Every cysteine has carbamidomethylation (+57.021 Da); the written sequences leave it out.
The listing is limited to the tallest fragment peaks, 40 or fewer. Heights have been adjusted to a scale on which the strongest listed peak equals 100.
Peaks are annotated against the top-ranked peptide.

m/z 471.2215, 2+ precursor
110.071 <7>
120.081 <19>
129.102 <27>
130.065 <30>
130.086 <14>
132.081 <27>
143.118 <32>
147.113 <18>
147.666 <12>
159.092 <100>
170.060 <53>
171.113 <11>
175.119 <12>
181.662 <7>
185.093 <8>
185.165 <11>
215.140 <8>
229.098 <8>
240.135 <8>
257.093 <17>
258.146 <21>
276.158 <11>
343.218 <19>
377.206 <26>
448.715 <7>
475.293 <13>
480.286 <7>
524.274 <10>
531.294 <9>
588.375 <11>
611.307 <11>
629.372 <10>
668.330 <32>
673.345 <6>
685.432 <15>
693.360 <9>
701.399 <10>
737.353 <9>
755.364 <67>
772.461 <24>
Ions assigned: 159.092: Imm-W; 755.364: y(7); 668.330: y(6); 129.102: y(1)-18; 377.206: y(3); 258.146: y(2)-18; 120.081: Imm-F; 147.113: y(1); 130.086: y(1)-17; 611.307: y(5); 276.158: y(2); 524.274: y(4); 737.353: y(7)-18
Peptide candidates:
1. WSGSFTEK, 0.99
Formula: C43H60N10O14 | Matched intensity: 48% | Cleavages seen: 7 of 7 | Protein: Conserved protein (Rv1919c, O53961) | Protein positions: 113-120
Another precursor seems to contribute: AVSPLTVQK, 2+, precursor 471.78. Ions: 171.113: b(2); 475.293: y(4); 588.375: y(5); 685.432: y(6); 772.461: y(7)

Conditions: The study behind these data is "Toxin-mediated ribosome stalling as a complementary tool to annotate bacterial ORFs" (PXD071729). The sample originates from Mycobacterium tuberculosis H37Rv. Protein digestion was performed with trypsin. Spectrometer: Orbitrap Eclipse.